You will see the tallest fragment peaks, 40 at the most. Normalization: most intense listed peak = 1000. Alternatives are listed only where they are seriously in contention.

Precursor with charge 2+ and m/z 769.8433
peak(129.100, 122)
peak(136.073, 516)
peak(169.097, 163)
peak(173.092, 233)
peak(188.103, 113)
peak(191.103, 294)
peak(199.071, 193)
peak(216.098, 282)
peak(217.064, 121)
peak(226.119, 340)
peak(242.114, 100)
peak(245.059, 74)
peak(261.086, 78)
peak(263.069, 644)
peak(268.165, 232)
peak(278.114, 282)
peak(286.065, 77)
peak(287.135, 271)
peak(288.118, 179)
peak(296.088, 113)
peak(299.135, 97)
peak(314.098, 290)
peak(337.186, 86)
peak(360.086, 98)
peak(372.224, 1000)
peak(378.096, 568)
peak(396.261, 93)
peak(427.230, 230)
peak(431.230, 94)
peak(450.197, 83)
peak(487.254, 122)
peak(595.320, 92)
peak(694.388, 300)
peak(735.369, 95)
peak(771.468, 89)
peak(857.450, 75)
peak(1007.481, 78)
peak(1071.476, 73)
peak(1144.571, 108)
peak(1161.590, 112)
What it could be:
  M(ox)DDPSNKPAVYNTA 90%
Molecular formula: C64H99N17O25S | Calculated monoisotopic mass: 1537.6719 Da | Explained intensity: 68% | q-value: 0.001 | Residues whose order the peaks leave open: M1-D2, P4-K7, P8-V10, Y11-N12, T13-A14
Peak assignments: 191.103 = y2, 735.369 = y7, 1161.590 = y11, 263.069 = b2, 378.096 = b3, 1071.476 = b10, 173.092 = y2-H2O, 287.135 = y3-H2O, 288.118 = y3-NH3, 450.197 = y4-H2O, 1144.571 = y11-NH3, 199.071 = b2-CH4SO, 245.059 = b2-H2O, 314.098 = b3-CH4SO, 360.086 = b3-H2O, 1007.481 = b10-CH4SO, 169.097 = internal-PA, 188.103 = internal-NT-CO, 216.098 = internal-NT, 268.165 = internal-PAV, 278.114 = internal-YN, 299.135 = internal-PSN, 396.261 = internal-KPAV, 427.230 = internal-PSNK, 431.230 = internal-PAVY, 595.320 = internal-PSNKPA, 136.073 = Y immonium

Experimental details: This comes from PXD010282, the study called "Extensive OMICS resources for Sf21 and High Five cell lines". Species in the dataset: Spodoptera frugiperda and Trichoplusia ni. The sample: strain: Sf21; material: cells; extract: tryptic peptides, high pH reversed-phase prefractionated; method: MaxQuant Andromeda peak list, HCD FTMS. The enzyme used for digestion was trypsin. Fragment peaks have been charge-reduced to 1+ wherever their charge could be determined.